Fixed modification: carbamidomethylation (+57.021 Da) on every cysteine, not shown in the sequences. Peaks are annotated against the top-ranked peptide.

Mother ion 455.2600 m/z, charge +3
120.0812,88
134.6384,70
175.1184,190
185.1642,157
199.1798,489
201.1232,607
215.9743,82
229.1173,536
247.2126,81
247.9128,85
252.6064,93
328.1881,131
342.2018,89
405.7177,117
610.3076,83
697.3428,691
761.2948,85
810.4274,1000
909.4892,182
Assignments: 175.12 y1, 610.31 y4, 697.34 y5, 810.43 y6, 405.72 y6 2+, 909.49 y7, 342.20 b3, 199.18 a2, 201.12 internal IS, 229.12 internal LD, 328.19 internal DLV, 120.08 imm F
Putative peptide: ILDLVISCFKR, probability 90%
Chemical formula: C62H106N16O16S
Theoretical neutral mass: 1362.7693 Da
Error: -8.2 ppm
Explained intensity: 87%
Protein match: Histidine--tRNA ligase, mitochondrial (HARS2, P49590)
Protein positions: 77-87
Protein's organism: Homo sapiens
Neutral mass: 1362.758 Da
Order not fixed by the main ion series: I1-D3, C8-K10

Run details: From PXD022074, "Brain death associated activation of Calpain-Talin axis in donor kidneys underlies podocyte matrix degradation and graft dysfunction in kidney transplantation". Taxonomy: Homo sapiens. Biopsies homogenised in RIPA with inhibitors; pools of five per outcome separated by SDS-PAGE, lanes cut into horizontal slices, in-gel reduction, alkylation and trypsin digestion; nano-UHPLC-MS/MS on Q Exactive HF, label-free. Conditions of this sample: run type: fraction series; material: kidney cortex biopsy, pooled; fraction: gel slice 13. Protein digestion was performed with trypsin. Data acquired on Q Exactive HF.